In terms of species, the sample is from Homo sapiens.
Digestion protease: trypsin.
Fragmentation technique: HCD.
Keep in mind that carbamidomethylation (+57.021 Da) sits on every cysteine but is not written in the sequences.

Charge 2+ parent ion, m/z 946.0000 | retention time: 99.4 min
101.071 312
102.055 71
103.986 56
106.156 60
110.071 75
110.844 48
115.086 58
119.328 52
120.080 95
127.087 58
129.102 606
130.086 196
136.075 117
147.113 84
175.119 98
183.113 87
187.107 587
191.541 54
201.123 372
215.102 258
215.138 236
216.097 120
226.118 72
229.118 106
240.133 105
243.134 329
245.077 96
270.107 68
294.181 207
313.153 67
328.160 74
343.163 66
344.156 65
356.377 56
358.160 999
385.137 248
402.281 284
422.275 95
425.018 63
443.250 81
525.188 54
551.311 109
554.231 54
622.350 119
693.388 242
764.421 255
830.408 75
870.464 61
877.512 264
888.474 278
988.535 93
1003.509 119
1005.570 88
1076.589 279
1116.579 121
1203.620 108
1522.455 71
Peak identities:
* 147.11 = y1
* 294.18 = y2
* 422.28 = y3
* 551.31 = y4
* 622.35 = y5
* 693.39 = y6
* 764.42 = y7
* 877.51 = y8
* 1005.57 = y9
* 1076.59 = y10
* 243.13 = b2
* 358.16 = b3
* 129.10 = y1-H2O
* 130.09 = y1-NH3
* 988.54 = y9-NH3
* 215.14 = a2
* 183.11 = LS-H2O internal
* 201.12 = LS internal
* 216.10 = SQ internal
* 229.12 = DL internal
* 245.08 = ED internal
* 328.16 = QQA internal
* 343.16 = AAAE internal
* 344.16 = SQQ internal
* 101.07 = immonium Q
* 102.06 = immonium E
* 120.08 = immonium F
Rank 1: IEDLSQQAQLAAAEKFK at M+1
Confidence: moderate
Also possible: IEDLSQ[Deamidated]QAQLAAAEKFK (very weak); IEDLSQQ[Deamidated]AQLAAAEKFK (very weak)
Source protein: Nascent polypeptide-associated complex subunit alpha (NACA, Q13765)
Residues: 128-144